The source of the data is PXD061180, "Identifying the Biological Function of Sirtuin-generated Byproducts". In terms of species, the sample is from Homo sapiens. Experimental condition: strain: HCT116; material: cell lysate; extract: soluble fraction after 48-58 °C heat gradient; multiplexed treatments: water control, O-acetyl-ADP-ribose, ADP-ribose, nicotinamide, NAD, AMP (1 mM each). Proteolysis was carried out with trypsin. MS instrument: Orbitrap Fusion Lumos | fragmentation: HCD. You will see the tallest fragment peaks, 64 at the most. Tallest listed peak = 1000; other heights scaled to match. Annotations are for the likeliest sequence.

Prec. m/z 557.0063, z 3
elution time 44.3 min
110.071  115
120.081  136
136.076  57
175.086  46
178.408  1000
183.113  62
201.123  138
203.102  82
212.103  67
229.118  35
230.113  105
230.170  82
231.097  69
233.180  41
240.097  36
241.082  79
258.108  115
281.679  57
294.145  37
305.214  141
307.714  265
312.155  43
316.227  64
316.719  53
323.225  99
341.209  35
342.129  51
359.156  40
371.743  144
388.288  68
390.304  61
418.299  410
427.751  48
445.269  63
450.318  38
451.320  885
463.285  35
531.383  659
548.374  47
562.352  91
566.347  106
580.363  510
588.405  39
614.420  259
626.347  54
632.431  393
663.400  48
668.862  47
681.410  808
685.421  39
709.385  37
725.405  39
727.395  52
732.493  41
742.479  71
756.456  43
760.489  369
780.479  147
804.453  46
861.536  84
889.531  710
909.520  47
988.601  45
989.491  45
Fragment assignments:
mz,ion
183.11,int. VT-H2O
201.12,int. VT
203.10,int. TE-CO
212.10,int. TQ-H2O
229.12,int. EV
230.11,int. TQ
231.10,int. TE
240.10,int. QE-H2O
258.11,int. QE
281.68,y2-H2O^2
305.21,intact tag
341.21,y3^2
359.16,int. TQE
390.30,a1
418.30,b1
451.32,y1
531.38,b2
562.35,y2-H2O
580.36,y2
614.42,b3-H2O
632.43,b3
663.40,y3-H2O
681.41,y3
732.49,a4
742.48,b4-H2O
760.49,b4
780.48,y4
861.54,a5
889.53,b5
909.52,y5
988.60,b6
Top hit: [TMTpro]-LLTQEVTEK[TMTpro] 99%
PTMs: a TMTpro tag on the N-terminus and a TMTpro tag on K9; Formula: C62[13C]14H131N13[15N]4O23; Mass error: +1.0 ppm; Matched intensity: 68%; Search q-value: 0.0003; Protein: Suppressor APC domain-containing protein 2 (SAPCD2, Q86UD0); Protein's organism: Homo sapiens